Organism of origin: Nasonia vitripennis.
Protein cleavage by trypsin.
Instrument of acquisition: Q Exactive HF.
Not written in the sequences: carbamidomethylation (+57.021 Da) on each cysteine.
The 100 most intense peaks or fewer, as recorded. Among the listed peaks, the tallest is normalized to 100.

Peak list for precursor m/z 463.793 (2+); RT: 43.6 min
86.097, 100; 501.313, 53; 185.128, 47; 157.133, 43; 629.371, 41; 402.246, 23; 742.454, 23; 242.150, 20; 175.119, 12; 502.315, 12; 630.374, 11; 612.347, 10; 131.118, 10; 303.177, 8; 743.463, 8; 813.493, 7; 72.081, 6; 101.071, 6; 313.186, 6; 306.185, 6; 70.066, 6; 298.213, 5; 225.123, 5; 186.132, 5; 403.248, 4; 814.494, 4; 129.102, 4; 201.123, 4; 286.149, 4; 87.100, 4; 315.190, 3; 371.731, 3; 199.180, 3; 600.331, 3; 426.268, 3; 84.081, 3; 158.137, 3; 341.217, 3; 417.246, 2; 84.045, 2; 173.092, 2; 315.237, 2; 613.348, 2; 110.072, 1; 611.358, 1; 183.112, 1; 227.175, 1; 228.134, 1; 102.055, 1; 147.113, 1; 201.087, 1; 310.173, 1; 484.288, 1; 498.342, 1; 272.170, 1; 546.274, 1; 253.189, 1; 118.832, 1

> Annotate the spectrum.
y(1)+: 175.119
y(2)+: 303.177
y(3)+: 402.246
y(4)+: 501.313
y(5)+: 629.371
y(5)++: 315.190
y(6)+: 742.454
y(6)++: 371.731
y(7)+: 813.493
b(2)+: 185.128
b(3)+: 298.213
b(4)+: 426.268
y(2)-NH3+: 286.149
y(4)-NH3+: 484.288
y(5)-NH3+: 612.347
a(2)+: 157.133
int(QV): 228.134
int(LQ): 242.150
int(ALQ): 313.186
int(LQV): 341.217
imm(V): 72.081
imm(Q-NH3): 84.045
imm(L/I): 86.097
imm(Q): 101.071
imm(L/I) isotope: 87.100
a(2)+ isotope: 158.137
b(2)+ isotope: 186.132
y(3)+ isotope: 403.248
y(4)+ isotope: 502.315
y(5)-NH3+ isotope: 613.348
y(5)+ isotope: 630.374
y(6)+ isotope: 743.463
y(7)+ isotope: 814.494

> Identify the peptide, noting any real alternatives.
  LALQVVQR (99%)

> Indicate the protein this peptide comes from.
Myosin heavy chain, muscle (A0A7M7PYU5), residues 868 to 875 (shared; other genes: 29).

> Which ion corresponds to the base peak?
At m/z 86.097: imm(L/I), corresponding to the immonium ion of leucine or isoleucine.

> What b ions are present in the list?
b2, b3 and b4.

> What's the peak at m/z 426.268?
The signal at m/z 426.268 corresponds to b(4)+, namely the first 4 residues (LALQ), charge 1+.